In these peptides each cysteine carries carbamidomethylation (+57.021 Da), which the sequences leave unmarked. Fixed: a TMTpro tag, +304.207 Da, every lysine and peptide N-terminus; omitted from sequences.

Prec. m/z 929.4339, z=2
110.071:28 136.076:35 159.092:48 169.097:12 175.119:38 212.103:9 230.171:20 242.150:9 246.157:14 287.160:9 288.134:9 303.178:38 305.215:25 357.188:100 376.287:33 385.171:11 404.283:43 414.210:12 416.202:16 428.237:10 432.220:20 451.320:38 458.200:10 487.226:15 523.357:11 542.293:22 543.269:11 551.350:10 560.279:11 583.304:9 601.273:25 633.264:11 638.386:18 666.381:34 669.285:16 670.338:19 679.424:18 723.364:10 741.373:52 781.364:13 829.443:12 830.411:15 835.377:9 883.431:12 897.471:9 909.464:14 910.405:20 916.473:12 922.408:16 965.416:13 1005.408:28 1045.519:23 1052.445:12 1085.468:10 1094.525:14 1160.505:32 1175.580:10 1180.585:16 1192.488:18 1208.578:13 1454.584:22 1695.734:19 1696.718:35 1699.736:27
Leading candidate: VFDYSEYW[Dioxidation]EGAR (good, 90%)
Modified residues: dioxidation on W8
Backbone bonds with an ion: 11 of 11
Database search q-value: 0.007
Residues the ladder does not order: none
What each peak is: 136.076 immonium Y, 159.092 immonium W, 175.119 y1, 246.157 y2, 303.178 y3, 305.215 tag ion, 376.287 a1, 404.283 b1, 414.210 y4-H2O, 432.220 y4, 523.357 a2, 551.350 b2, 633.264 y5-NH3, 638.386 a3, 666.381 b3, 829.443 b4, 916.473 b5, 1045.519 b6, 1180.585 a7, 1192.488 y9, 1208.578 b7, 1454.584 y11

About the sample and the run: Sample: Mus musculus. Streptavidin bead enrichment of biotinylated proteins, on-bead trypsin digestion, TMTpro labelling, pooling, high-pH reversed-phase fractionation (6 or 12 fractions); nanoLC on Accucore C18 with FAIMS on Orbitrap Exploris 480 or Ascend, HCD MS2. Sample conditions: extract: streptavidin-enriched biotinylated proteins; fraction: fraction 5. Enzyme: trypsin. Frag. method: HCD.